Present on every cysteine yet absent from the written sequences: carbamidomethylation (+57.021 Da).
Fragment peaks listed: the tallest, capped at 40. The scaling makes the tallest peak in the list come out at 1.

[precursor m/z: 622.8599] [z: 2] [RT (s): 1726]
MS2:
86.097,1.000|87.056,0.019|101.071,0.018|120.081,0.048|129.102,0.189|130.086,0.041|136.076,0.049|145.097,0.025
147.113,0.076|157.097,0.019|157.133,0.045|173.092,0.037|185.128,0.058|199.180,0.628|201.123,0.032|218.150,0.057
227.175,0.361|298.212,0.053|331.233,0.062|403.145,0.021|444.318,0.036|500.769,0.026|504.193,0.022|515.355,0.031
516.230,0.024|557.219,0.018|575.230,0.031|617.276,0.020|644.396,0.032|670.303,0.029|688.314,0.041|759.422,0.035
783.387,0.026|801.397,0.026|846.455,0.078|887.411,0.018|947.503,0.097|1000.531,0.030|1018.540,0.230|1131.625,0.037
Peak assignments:
147.113	y1
218.150	y2
331.233	y3
444.318	y4
515.355	y5
644.396	y6
759.422	y7
846.455	y8
947.503	y9
1018.540	y10
1131.625	y11
227.175	b2
298.212	b3
801.397	b8
129.102	y1-H2O
130.086	y1-NH3
201.123	y2-NH3
1000.531	y10-H2O
500.769	y10-H2O 2+
783.387	b8-H2O
199.180	a2
145.097	internal-AT-CO
157.133	internal-LA-CO
173.092	internal-AT
185.128	internal-LA
403.145	internal-SDEA
86.097	Imm-L/I
Interpretation: ILATSDEALLAK [confident]
PTMs: none | Bonds covered: 11 of 11 | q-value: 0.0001 | Species: Roseburia intestinalis | Precursor neutral mass: 1243.705 Da | Order not fixed by the main ion series: none

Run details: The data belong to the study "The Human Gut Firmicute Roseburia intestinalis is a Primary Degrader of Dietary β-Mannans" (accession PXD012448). This sample is of Roseburia intestinalis L1-82 origin. Sample details: strain: L1-82; genome: PRJNA30005; medium: YCFA with 0.5% glucose; time: mid-exponential phase. The peptides result from digestion with trypsin. The mass spectrometer used was Q Exactive, with HCD as the fragmentation method.